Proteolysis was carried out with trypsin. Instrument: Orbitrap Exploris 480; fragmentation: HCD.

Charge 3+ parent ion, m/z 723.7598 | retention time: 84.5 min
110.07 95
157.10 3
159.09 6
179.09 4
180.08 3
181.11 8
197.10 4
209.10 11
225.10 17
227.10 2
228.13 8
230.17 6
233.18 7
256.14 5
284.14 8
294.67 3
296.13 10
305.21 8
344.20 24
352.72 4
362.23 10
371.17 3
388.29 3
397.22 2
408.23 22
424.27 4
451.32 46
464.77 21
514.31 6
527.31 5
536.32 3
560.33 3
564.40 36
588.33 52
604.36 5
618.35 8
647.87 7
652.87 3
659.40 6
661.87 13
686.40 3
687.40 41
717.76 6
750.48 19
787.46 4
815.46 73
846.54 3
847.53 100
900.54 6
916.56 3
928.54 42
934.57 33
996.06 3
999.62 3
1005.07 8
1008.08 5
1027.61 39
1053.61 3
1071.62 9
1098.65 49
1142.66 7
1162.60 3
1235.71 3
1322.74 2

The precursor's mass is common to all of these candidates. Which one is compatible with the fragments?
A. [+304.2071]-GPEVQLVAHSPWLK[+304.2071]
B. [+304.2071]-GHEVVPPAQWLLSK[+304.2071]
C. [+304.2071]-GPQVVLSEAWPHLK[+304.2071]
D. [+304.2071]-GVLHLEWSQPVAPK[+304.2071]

Choice A, [+304.2071]-GPEVQLVAHSPWLK[+304.2071]. Matching the b and y ions to the spectrum gives 20 for A, 2 for B, 3 for C and 2 for D.

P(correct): 99%
Peak annotations: imm H 110.07 | imm W 159.09 | int AH-CO 181.11 | int HS-CO 197.10 | int AH 209.10 | int HS 225.10 | int PE 227.10 | int VQ 228.13 | int PW-CO 256.14 | int PW 284.14 | int AHS 296.13 | tag ion 305.21 | b1+ 362.23 | int SPW 371.17 | int PWL 397.22 | y4++ 424.27 | y1+ 451.32 | y6-H2O++ 527.31 | y6++ 536.32 | a3+ 560.33 | y2+ 564.40 | b3+ 588.33 | b9++ 618.35 | b10-H2O++ 652.87 | a4+ 659.40 | b10++ 661.87 | b4+ 687.40 | prec-H2O+++ 717.76 | y3+ 750.48 | a5+ 787.46 | b5+ 815.46 | y4+ 847.53 | a6+ 900.54 | y5-H2O+ 916.56 | b6+ 928.54 | y5+ 934.57 | a7+ 999.62 | b7+ 1027.61 | y6-H2O+ 1053.61 | y6+ 1071.62 | b8+ 1098.65 | y7+ 1142.66 | b9+ 1235.71 | b10+ 1322.74